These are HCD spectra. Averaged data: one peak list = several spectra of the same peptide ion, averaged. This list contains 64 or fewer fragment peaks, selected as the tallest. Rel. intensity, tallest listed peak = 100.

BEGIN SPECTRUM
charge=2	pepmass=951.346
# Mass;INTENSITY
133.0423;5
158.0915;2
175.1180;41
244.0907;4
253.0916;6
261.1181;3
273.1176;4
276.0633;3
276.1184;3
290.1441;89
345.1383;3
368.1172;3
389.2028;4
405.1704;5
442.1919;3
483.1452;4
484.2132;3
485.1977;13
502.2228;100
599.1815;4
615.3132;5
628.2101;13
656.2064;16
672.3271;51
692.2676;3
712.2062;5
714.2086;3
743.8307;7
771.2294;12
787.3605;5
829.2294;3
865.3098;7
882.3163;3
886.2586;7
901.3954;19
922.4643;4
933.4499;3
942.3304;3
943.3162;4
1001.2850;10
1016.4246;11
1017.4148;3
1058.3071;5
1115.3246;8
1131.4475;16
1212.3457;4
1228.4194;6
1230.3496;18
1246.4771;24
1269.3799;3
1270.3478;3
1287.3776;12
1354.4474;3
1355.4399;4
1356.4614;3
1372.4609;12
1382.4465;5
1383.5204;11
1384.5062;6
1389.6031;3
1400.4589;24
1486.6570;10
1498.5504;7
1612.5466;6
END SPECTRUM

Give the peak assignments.
| m/z | ion |
|---|---|
| 133.04 | immonium C(cam) |
| 158.09 | y1-NH3 |
| 175.12 | y1 |
| 244.09 | b3 |
| 253.09 | int. DH |
| 273.12 | y2-NH3 |
| 276.06 | int. C[Carbamidomethyl]D |
| 290.14 | y2 |
| 368.12 | int. DHD |
| 405.17 | y3 |
| 442.19 | y8-H2O 2+ |
| 483.15 | int. DHDD |
| 484.21 | y4-H2O |
| 485.20 | y4-NH3 |
| 502.22 | y4 |
| 615.31 | y5 |
| 628.21 | a6 |
| 656.21 | b6 |
| 672.33 | y6 |
| 692.27 | y12 2+ |
| 771.23 | b7 |
| 787.36 | y7 |
| 865.31 | y15 2+ |
| 886.26 | b8 |
| 901.40 | y8 |
| 942.33 | prec-H2O 2+ |
| 1001.29 | b9 |
| 1016.42 | y9 |
| 1017.41 | y9 13C |
| 1115.32 | b10 |
| 1131.45 | y10 |
| 1212.35 | b11-H2O |
| 1230.35 | b11 |
| 1246.48 | y11 |
| 1269.38 | b12-H2O |
| 1270.35 | b12-NH3 |
| 1287.38 | b12 |
| 1372.46 | a13 |
| 1382.45 | b13-H2O |
| 1383.52 | y12 |
| 1384.51 | y12 13C |
| 1400.46 | b13 |
| 1498.55 | y13 |
| 1612.55 | b15 |

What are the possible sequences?
  GDAC[Carbamidomethyl]DHDDDNDGIPDDR, 0.99

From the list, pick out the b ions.
b3, b6, b7, b8, b9, b10, b11, b12, b13 and b15.

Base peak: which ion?
Peak m/z 502.2228 -> y4: the last 4 residues (PDDR), charge 1+.